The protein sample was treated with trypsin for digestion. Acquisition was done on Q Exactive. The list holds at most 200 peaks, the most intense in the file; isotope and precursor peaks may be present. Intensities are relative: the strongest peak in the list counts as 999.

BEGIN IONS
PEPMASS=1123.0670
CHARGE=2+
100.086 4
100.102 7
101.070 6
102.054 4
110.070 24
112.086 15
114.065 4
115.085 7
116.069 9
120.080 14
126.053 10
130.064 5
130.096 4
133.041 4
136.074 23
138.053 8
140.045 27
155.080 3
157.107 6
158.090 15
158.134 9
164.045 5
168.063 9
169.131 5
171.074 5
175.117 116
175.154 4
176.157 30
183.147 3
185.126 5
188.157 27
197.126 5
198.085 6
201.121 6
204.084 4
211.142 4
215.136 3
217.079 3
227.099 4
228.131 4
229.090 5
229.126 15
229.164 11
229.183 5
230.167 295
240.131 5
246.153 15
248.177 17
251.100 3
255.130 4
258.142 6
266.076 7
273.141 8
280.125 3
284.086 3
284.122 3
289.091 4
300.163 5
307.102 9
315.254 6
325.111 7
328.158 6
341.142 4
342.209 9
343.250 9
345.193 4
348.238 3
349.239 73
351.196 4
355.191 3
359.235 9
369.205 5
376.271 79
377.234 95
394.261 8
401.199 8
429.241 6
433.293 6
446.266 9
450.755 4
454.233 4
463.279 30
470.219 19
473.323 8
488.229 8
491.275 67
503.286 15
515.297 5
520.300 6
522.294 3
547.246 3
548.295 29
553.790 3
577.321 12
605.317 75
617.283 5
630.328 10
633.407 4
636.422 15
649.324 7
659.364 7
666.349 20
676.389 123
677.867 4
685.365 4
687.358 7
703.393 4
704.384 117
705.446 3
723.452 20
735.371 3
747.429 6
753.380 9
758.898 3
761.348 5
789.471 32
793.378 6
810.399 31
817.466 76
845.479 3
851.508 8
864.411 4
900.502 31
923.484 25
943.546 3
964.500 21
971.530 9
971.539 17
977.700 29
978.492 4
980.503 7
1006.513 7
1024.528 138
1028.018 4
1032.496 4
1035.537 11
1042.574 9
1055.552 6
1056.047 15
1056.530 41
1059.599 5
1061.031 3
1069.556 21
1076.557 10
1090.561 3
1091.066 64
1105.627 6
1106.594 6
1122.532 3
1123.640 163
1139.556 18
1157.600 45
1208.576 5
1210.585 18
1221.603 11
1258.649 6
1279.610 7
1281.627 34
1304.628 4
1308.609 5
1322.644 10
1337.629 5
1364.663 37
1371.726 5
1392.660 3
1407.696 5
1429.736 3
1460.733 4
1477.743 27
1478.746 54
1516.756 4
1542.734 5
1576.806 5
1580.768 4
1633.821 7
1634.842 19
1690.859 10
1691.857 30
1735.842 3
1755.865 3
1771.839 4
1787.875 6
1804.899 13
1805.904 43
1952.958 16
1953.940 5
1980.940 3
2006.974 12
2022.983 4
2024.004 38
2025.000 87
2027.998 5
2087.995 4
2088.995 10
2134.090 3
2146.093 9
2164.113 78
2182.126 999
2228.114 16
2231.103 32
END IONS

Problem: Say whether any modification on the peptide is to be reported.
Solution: Yes, report a TMT 6/10/11-plex tag on the N-terminus and oxidation on M7.

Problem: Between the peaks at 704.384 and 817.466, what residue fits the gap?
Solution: The peaks are 113.082 apart, matching leucine or isoleucine (L/I) with residue mass 113.084.

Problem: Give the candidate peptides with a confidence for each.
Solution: (tmt)-FNGGVLM(ox)AADTLGSYGSLAR, 0.99

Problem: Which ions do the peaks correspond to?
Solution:
imm R-NH3 112.086
imm F 120.080
imm Y 136.074
y1-H2O 157.107
y1-NH3 158.090
y1 175.117
internal NGG 229.090
y2-NH3 229.126
tag ion 230.167
internal LGS-H2O 240.131
y2 246.153
internal LGS 258.142
internal NGGV 328.158
y3-NH3 342.209
a1 349.239
y3 359.235
b1 377.234
internal ADTL 401.199
y4-NH3 429.241
y4 446.266
a2 463.279
b2 491.275
y5 503.286
a3 520.300
b3 548.295
a4 577.321
b4 605.317
y6-NH3 649.324
y6 666.349
a5 676.389
b5-NH3 687.358
b5 704.384
y7-H2O 735.371
y7 753.380
a6 789.471
y8-NH3 793.378
y8 810.399
b6 817.466
b7-CH4SO 900.502
y9 923.484
b7 964.500
b8-CH4SO 971.539
y10-H2O 1006.513
y10 1024.528
b8 1035.537
b9-CH4SO 1042.574
prec-CH4SO 2+ 1091.066
y11 1139.556
b10-CH4SO 1157.600
y12 1210.585
b10 1221.603
b11-CH4SO 1258.649
y13 1281.627
b11-H2O 1304.628
b11 1322.644
y14-CH4SO 1364.663
b12-CH4SO 1371.726
y15-CH4SO 1477.743
y16-CH4SO 1576.806
y18-CH4SO 1690.859
y19-CH4SO 1804.899

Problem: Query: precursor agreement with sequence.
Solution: The expected m/z is 1123.0779, making the error -9.7 ppm.